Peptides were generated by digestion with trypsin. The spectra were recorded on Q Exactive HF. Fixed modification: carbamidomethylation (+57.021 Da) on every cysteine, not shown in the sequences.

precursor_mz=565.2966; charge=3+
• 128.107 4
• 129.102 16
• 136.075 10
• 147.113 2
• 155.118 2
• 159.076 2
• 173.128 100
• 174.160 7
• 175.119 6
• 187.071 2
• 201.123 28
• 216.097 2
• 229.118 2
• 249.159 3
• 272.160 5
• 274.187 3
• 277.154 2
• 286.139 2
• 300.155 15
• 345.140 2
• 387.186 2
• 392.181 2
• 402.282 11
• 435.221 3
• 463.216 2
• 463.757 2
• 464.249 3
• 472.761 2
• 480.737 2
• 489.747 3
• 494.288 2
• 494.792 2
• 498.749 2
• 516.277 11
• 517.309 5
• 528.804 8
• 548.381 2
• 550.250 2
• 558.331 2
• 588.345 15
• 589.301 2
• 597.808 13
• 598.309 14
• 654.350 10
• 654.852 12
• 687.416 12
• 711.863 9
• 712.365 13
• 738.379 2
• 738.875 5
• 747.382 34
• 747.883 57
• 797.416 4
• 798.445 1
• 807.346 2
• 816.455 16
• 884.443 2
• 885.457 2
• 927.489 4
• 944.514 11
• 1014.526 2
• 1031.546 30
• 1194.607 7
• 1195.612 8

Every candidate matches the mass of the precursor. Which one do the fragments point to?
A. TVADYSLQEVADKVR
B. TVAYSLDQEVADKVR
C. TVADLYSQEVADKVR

Candidate C, TVADLYSQEVADKVR.

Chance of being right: 99%
Peak labels:
y1 175.12
y2 274.19
y3 402.28
y4 517.31
y5 588.35
y6 687.42
y7 816.46
y8 944.51
y8++ 472.76
y9 1031.55
y9++ 516.28
y10 1194.61
y10++ 597.81
y11++ 654.35
y12++ 711.86
y13++ 747.38
b2 201.12
b3 272.16
b4 387.19
y7-H2O 798.45
y8-NH3 927.49
y8-H2O++ 463.76
y8-NH3++ 464.25
y9-NH3 1014.53
y10-NH3++ 589.30
y13-H2O++ 738.38
y13-NH3++ 738.88
a2 173.13
AD-CO internal 159.08
AD internal 187.07
SQ internal 216.10
DL internal 229.12
LY-CO internal 249.16
LY internal 277.15
VAD internal 286.14
ADL internal 300.16
SQE internal 345.14
DLY internal 392.18
ADLY internal 463.22
imm Y 136.08
y10++ isotope 598.31
y11++ isotope 654.85
y12++ isotope 712.37
y13++ isotope 747.88
y10 isotope 1195.61